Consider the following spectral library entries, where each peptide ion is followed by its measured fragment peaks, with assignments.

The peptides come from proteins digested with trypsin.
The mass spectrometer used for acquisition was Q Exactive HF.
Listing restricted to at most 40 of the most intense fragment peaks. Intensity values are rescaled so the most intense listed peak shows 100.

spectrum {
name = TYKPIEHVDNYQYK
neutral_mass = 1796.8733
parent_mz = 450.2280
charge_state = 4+
Peak | m/z | norm. int. | ion
:-: | :-: | :-: | :-:
1 | 129.10 | 100.0 | y1-18
2 | 130.09 | 18.5 | y1-17
3 | 136.08 | 96.8 | imm. Y
4 | 147.04 | 5.8 | 
5 | 147.11 | 28.0 | y1
6 | 159.09 | 4.2 | 
7 | 175.12 | 10.6 | 
8 | 183.15 | 10.1 | 
9 | 197.13 | 8.8 | 
10 | 207.11 | 9.5 | 
11 | 215.14 | 6.0 | 
12 | 237.12 | 30.6 | a2
13 | 246.12 | 5.5 | 
14 | 247.11 | 6.6 | b2-18
15 | 247.14 | 5.1 | 
16 | 265.12 | 4.6 | b2
17 | 267.11 | 4.3 | internal-EH
18 | 292.13 | 4.3 | internal-YQ
19 | 292.17 | 8.1 | y2-18
20 | 310.18 | 19.0 | y2
21 | 340.19 | 5.6 | internal-PIE
22 | 364.02 | 4.3 | 
23 | 420.22 | 9.9 | y3-18
24 | 421.21 | 25.2 | y3-17
25 | 429.70 | 6.5 | 
26 | 435.23 | 8.1 | b7^2+
27 | 438.23 | 6.2 | y3
28 | 477.25 | 8.8 | internal-PIEH
29 | 540.29 | 4.4 | 
30 | 542.28 | 4.9 | b9^2+
31 | 545.31 | 4.1 | 
32 | 576.32 | 5.7 | internal-PIEHV
33 | 599.30 | 7.4 | b10^2+
34 | 658.39 | 5.8 | 
35 | 691.34 | 8.6 | internal-PIEHVD
36 | 703.34 | 4.1 | y11^2+
37 | 747.36 | 7.3 | 
38 | 771.47 | 4.3 | 
39 | 805.39 | 10.7 | 
40 | 968.45 | 4.1 | 
}
Reliability: high, 99%

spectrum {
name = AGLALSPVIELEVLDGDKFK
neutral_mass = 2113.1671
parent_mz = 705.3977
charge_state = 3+
Peak | m/z | norm. int. | ion
:-: | :-: | :-: | :-:
1 | 157.13 | 20.3 | internal-LA-28
2 | 169.13 | 30.5 | internal-PV-28
3 | 171.11 | 10.2 | internal-GL
4 | 185.09 | 10.3 | internal-SP
5 | 185.13 | 20.6 | internal-LA
6 | 197.13 | 53.9 | internal-PV
7 | 242.15 | 100.0 | b3
8 | 243.13 | 10.7 | 
9 | 268.17 | 9.2 | 
10 | 284.16 | 36.2 | internal-SPV
11 | 285.19 | 23.7 | a4
12 | 294.18 | 13.2 | y2
13 | 310.21 | 21.7 | internal-PVI
14 | 313.19 | 40.0 | b4
15 | 369.25 | 10.0 | 
16 | 381.25 | 9.9 | 
17 | 397.24 | 22.7 | internal-LSPV
18 | 398.28 | 13.2 | 
19 | 422.28 | 16.9 | y3
20 | 439.25 | 18.2 | internal-PVIE
21 | 526.29 | 17.6 | 
22 | 552.34 | 10.1 | internal-PVIEL
23 | 594.32 | 37.5 | y5
24 | 639.37 | 12.1 | 
25 | 681.39 | 9.5 | internal-PVIELE
26 | 703.38 | 15.6 | y12^2+
27 | 709.35 | 33.7 | y6
28 | 801.44 | 60.8 | y14^2+
29 | 822.44 | 34.3 | y7
30 | 844.96 | 35.1 | y15^2+
31 | 845.46 | 40.4 | y15^2+ isotope
32 | 901.50 | 15.5 | y16^2+
33 | 921.50 | 27.7 | y8
34 | 937.02 | 14.1 | y17^2+
35 | 1050.55 | 35.3 | y9
36 | 1163.63 | 32.5 | y10
37 | 1274.67 | 8.7 | y11-18
38 | 1292.67 | 45.3 | y11
39 | 1405.76 | 37.3 | y12
40 | 1601.90 | 10.7 | 
}
Reliability: high, 99%

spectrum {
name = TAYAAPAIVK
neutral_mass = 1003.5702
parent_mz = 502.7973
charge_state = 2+
Peak | m/z | norm. int. | ion
:-: | :-: | :-: | :-:
1 | 70.07 | 52.4 | imm. P
2 | 72.08 | 26.5 | imm. V
3 | 74.06 | 24.8 | a1
4 | 84.05 | 9.5 | 
5 | 84.08 | 14.9 | imm. K-17
6 | 86.10 | 59.8 | imm. L/I
7 | 97.19 | 7.3 | 
8 | 101.07 | 16.3 | 
9 | 104.05 | 13.7 | 
10 | 110.07 | 11.4 | 
11 | 120.08 | 19.9 | 
12 | 129.10 | 19.9 | y1-18
13 | 136.08 | 100.0 | imm. Y
14 | 145.10 | 82.4 | a2
15 | 147.11 | 14.0 | y1
16 | 155.08 | 11.8 | b2-18
17 | 169.10 | 11.2 | internal-AP
18 | 173.09 | 44.6 | b2
19 | 175.12 | 13.1 | 
20 | 187.14 | 9.7 | 
21 | 207.11 | 20.8 | internal-AY-28
22 | 215.14 | 6.4 | 
23 | 235.11 | 19.7 | internal-AY
24 | 240.13 | 7.9 | internal-AAP
25 | 246.18 | 10.7 | y2
26 | 262.12 | 8.2 | 
27 | 282.18 | 15.1 | internal-PAI
28 | 299.06 | 13.2 | 
29 | 311.17 | 7.7 | internal-AAPA
30 | 381.25 | 7.1 | internal-PAIV
31 | 395.71 | 26.3 | 
32 | 402.25 | 6.6 | 
33 | 424.25 | 6.4 | 
34 | 473.29 | 6.3 | 
35 | 527.36 | 28.8 | y5
36 | 598.39 | 16.6 | y6
37 | 669.43 | 24.1 | y7
38 | 693.37 | 14.7 | 
39 | 790.42 | 14.3 | 
40 | 832.50 | 19.3 | y8
}
Reliability: high, 99%

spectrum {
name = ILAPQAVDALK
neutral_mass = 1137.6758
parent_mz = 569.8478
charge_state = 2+
Peak | m/z | norm. int. | ion
:-: | :-: | :-: | :-:
1 | 84.08 | 4.4 | imm. K-17
2 | 86.10 | 100.0 | imm. L/I
3 | 97.19 | 4.8 | 
4 | 101.07 | 5.2 | imm. Q
5 | 120.08 | 5.7 | 
6 | 129.10 | 8.3 | y1-18
7 | 130.09 | 5.9 | y1-17
8 | 136.08 | 3.4 | 
9 | 141.10 | 5.4 | internal-AP-28
10 | 147.11 | 11.8 | y1
11 | 169.10 | 3.9 | internal-AP
12 | 199.18 | 53.6 | a2
13 | 226.12 | 11.3 | internal-PQ
14 | 227.18 | 54.7 | b2
15 | 297.16 | 6.8 | internal-APQ
16 | 298.21 | 5.2 | b3
17 | 331.24 | 5.2 | y3
18 | 396.22 | 4.0 | internal-PQAV
19 | 413.23 | 3.4 | 
20 | 413.73 | 5.4 | 
21 | 421.24 | 6.0 | y8^2+
22 | 421.74 | 29.0 | 
23 | 422.25 | 44.2 | 
24 | 446.26 | 4.4 | y4
25 | 457.76 | 5.4 | 
26 | 511.25 | 3.7 | internal-PQAVD
27 | 512.25 | 4.1 | 
28 | 583.29 | 3.7 | 
29 | 616.37 | 6.1 | y6
30 | 617.37 | 9.5 | 
31 | 728.41 | 3.4 | 
32 | 745.43 | 5.2 | 
33 | 746.43 | 5.8 | 
34 | 797.46 | 4.1 | 
35 | 841.47 | 4.6 | y8
36 | 842.48 | 17.4 | 
37 | 843.48 | 30.7 | 
38 | 913.52 | 8.5 | 
39 | 914.52 | 19.5 | 
40 | 1027.61 | 4.2 | 
}
Reliability: high, 99%